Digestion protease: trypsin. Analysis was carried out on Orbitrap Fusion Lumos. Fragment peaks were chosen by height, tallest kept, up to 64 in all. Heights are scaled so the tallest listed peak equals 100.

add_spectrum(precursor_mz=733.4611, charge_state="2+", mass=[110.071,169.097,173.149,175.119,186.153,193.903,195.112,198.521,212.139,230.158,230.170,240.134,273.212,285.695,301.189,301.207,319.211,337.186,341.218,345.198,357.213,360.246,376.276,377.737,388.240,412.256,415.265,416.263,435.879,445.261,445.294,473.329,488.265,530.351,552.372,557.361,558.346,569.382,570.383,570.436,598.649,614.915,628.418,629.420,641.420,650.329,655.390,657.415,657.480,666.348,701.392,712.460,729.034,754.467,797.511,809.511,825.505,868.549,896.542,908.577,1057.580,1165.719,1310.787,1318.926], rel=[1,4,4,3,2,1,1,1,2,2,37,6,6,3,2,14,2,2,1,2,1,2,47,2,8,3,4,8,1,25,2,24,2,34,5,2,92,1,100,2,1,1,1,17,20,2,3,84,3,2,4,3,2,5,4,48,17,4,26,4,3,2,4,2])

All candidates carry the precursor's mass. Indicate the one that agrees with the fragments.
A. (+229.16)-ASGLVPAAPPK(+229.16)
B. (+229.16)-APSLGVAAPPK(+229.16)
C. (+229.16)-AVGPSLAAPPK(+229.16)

The peptide is (+229.16)-ASGLVPAAPPK(+229.16) (A).

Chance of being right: 0.99
Explained peaks:
| m/z | ion |
|---|---|
| 376.276 | y1 |
| 473.329 | y2 |
| 570.383 | y3 |
| 641.420 | y4 |
| 712.460 | y5 |
| 809.511 | y6 |
| 908.577 | y7 |
| 1165.719 | y10 |
| 301.207 | b1 |
| 388.240 | b2 |
| 445.261 | b3 |
| 558.346 | b4 |
| 657.415 | b5 |
| 754.467 | b6 |
| 825.505 | b7 |
| 896.542 | b8 |
| 552.372 | y3-H2O |
| 273.212 | a1 |
| 360.246 | a2 |
| 530.351 | a4 |
| 629.420 | a5 |
| 797.511 | a7 |
| 868.549 | a8 |
| 169.097 | int PA |
| 195.112 | int PP |
| 240.134 | int PAA |
| 337.186 | int PAAP |
| 357.213 | int SGLV |
| 230.170 | tag ion |